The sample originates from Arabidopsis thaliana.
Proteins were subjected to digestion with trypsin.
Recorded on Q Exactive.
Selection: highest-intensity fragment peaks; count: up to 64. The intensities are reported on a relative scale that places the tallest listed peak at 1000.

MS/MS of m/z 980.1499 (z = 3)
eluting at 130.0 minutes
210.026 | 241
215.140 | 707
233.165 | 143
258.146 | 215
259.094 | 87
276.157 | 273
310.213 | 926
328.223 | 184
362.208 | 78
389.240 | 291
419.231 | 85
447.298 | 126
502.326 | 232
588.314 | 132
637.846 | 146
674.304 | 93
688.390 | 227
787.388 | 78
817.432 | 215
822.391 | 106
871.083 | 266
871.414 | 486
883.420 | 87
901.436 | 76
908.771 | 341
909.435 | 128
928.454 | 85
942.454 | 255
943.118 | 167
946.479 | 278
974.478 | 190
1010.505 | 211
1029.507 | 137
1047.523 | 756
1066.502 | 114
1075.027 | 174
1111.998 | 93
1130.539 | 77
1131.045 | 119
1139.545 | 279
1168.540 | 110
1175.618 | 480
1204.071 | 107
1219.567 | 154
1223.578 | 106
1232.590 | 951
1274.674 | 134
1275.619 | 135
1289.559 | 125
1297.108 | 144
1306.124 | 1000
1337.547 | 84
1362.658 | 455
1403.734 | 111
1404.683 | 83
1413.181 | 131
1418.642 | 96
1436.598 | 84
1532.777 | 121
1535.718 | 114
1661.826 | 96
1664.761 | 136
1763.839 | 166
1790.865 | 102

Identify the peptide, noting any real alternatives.
* ITIFGEEETKEEEEVKTEEGEILEK - 99%

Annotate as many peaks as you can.
y2	276.157
y3	389.240
y4	502.326
y6	688.390
y7	817.432
y8	946.479
y9	1047.523
y10	1175.618
y10 2+	588.314
y11 2+	637.846
y12	1403.734
y13	1532.777
y14	1661.826
y15	1790.865
y17 2+	1010.505
y18 2+	1075.027
y19 2+	1139.545
y20 2+	1204.071
y21 2+	1232.590
y22 2+	1306.124
y22 3+	871.083
y23 2+	1362.658
y23 3+	908.771
y24 2+	1413.181
y24 3+	942.454
b2	215.140
b3	328.223
b13	1535.718
b14	1664.761
b15	1763.839
b22 2+	1275.619
y2-H2O	258.146
y9-H2O	1029.507
y19-H2O 2+	1130.539
y19-NH3 2+	1131.045
y21-H2O 2+	1223.578
y22-H2O 2+	1297.108
y24-NH3 2+	1404.683
b3-H2O	310.213
b8-H2O	901.436
p-NH3 3+	974.478
int EE	259.094
int TIF	362.208
int TIFG	419.231
y22 3+ isotope	871.414